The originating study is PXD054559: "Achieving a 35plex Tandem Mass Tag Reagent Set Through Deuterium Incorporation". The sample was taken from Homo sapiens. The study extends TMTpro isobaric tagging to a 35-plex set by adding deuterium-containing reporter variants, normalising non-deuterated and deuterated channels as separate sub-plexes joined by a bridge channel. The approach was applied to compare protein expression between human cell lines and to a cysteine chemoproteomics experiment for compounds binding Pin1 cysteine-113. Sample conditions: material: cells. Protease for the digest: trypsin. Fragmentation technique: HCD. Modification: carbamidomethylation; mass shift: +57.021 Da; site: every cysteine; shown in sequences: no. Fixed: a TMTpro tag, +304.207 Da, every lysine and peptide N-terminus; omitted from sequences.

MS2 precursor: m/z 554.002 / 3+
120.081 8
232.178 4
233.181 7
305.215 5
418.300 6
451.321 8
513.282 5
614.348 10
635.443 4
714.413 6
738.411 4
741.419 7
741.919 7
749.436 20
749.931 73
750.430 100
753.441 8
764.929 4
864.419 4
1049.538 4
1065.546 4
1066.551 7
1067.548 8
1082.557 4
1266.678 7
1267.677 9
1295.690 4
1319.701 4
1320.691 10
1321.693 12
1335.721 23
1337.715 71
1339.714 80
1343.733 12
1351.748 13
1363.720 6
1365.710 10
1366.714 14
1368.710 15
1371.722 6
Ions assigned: nothing assigned
Suggested sequence: not identified
Precursor neutral mass: 1658.984 Da